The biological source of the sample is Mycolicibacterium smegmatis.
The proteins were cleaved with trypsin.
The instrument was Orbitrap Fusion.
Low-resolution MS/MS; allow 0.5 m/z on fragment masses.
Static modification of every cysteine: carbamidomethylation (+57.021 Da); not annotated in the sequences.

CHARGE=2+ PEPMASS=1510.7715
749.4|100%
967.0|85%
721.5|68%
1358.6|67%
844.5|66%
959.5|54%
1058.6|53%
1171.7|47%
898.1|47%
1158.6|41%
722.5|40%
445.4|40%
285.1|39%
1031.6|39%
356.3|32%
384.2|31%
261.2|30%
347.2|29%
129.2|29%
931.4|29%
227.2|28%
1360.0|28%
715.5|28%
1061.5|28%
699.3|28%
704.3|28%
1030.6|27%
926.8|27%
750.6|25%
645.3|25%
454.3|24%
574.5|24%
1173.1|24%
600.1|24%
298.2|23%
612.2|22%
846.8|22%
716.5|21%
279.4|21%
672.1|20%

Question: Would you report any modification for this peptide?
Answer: Yes, oxidation on M16.

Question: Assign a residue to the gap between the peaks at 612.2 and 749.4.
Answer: The spacing of 137.2 matches histidine (H), whose residue mass is 137.1.

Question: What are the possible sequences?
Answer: ILAEANHPLVIQAETM[+15.9949]DAGADKAAELANK
Reliability: 0.99

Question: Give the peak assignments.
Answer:
| m/z | ion |
|---|---|
| 129.2 | y1-H2O |
| 227.2 | b2 |
| 261.2 | y2 |
| 298.2 | b3 |
| 445.4 | y4 |
| 574.5 | y5 |
| 612.2 | b6 |
| 645.3 | y6 |
| 699.3 | y7-NH3 |
| 749.4 | b7 |
| 750.6 | b7 13C |
| 844.5 | y8 |
| 931.4 | a9 |
| 959.5 | y9 or b9 |
| 1030.6 | y10 |
| 1031.6 | y20++ or b20++ |
| 1058.6 | b10 |
| 1158.6 | y12 |
| 1171.7 | b11 |

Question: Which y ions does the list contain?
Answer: y2, y4, y5, y6, y8, y10 and y12.